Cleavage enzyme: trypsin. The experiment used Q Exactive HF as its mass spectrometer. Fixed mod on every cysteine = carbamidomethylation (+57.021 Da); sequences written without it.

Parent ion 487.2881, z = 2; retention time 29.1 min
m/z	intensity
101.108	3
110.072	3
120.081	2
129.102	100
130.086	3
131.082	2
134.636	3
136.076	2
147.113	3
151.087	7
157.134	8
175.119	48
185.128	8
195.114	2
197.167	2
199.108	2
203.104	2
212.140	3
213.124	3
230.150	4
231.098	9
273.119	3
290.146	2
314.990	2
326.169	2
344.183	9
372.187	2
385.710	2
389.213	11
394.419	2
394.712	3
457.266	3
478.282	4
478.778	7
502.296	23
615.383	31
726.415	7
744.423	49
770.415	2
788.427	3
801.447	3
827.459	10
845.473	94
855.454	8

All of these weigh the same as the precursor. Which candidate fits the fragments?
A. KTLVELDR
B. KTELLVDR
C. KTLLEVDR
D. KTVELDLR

The answer is B. A count of matched b and y ions gives 5 for A, 8 for B, 6 for C and 4 for D.

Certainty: firm, 99%
Fragment matches: 175.119 (y1), 290.146 (y2), 389.213 (y3), 502.296 (y4), 615.383 (y5), 744.423 (y6), 845.473 (y7), 230.150 (b2), 273.119 (y2-17), 372.187 (y3-17), 726.415 (y6-18), 827.459 (y7-18), 212.140 (b2-18), 213.124 (b2-17), 101.108 (a1), 478.282 (parent-18^2), 478.778 (parent-17^2), 203.104 (internal TE-28), 231.098 (internal TE), 326.169 (internal TEL-18), 344.183 (internal TEL), 457.266 (internal TELL)